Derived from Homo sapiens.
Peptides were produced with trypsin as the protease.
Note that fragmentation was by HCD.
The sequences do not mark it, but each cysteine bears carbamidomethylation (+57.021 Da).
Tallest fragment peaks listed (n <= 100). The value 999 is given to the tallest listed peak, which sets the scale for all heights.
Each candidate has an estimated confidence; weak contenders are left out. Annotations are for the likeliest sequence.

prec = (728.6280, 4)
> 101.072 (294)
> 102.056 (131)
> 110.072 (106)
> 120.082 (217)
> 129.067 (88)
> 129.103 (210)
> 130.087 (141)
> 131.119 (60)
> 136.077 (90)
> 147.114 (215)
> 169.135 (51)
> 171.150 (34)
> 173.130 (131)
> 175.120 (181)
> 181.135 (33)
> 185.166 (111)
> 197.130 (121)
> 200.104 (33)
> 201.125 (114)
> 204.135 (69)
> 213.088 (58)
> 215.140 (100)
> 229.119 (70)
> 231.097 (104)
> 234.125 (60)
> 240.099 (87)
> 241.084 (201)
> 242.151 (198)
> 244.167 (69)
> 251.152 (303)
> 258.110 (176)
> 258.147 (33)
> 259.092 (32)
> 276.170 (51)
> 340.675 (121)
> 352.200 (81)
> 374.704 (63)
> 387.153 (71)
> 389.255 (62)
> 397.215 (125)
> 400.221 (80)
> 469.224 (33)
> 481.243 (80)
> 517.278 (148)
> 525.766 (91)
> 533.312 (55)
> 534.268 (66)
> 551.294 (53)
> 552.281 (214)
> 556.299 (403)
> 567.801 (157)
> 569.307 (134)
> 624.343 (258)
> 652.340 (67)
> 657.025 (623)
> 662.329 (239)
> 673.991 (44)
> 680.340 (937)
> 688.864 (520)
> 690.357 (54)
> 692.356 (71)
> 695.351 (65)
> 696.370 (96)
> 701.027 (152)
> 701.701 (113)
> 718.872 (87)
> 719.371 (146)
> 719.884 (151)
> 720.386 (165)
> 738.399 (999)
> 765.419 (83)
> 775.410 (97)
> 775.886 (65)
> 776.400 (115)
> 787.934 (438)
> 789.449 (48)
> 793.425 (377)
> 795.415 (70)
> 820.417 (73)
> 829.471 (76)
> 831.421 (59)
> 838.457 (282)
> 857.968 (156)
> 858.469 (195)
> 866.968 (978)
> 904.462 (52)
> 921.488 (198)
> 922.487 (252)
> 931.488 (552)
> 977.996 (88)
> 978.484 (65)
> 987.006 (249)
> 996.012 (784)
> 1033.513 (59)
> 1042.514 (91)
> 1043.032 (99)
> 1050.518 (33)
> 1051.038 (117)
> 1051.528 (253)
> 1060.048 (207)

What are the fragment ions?
y1 175.120 | y2 276.170 | y3 389.255 | y6 692.356 | y7 820.417 | y9++ 517.278 | y10++ 567.801 | y11++ 624.343 | y12++ 688.864 | y13++ 738.399 | y14++ 787.934 | y15++ 838.457 | y16++ 866.968 | y17++ 931.488 | y18++ 996.012 | y19++ 1060.048 | b2 251.152 | b3 352.200 | b4 481.243 | b5 552.281 | b6 680.340 | b6++ 340.675 | b7 793.425 | b7++ 397.215 | b8 921.488 | b9++ 525.766 | y16-H2O++ 857.968 | y17-H2O++ 922.487 | y18-H2O++ 987.006 | y19-H2O++ 1051.038 | y19-NH3++ 1051.528 | b5-H2O 534.268 | b6-H2O 662.329 | b7-H2O 775.410 | b7-NH3 776.400 | b8-NH3 904.462 | internal TV-CO 173.130 | internal LT-H2O 197.130 | internal AQ 200.104 | internal TV 201.125 | internal TE-H2O 213.088 | internal LT 215.140 | internal VE 229.119 | internal TE 231.097 | internal QE-H2O 240.099 | internal EE-H2O 241.084 | internal QI 242.151 | internal QE 258.110 | internal GTV 258.147 | internal EE 259.092 | internal QEE 387.153 | imm(Q) 101.072 | imm(E) 102.056 | imm(H) 110.072 | y16-H2O++ M+1 858.469

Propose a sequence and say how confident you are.
LHTEAQIQEEGTVVELTGRQSSEITR - 0.99

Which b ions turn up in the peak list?
b2, b3, b4, b5, b6, b7, b8 and b9.

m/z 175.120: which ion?
The ion y1 accounts for m/z 175.120: the last residue (R), charge 1+.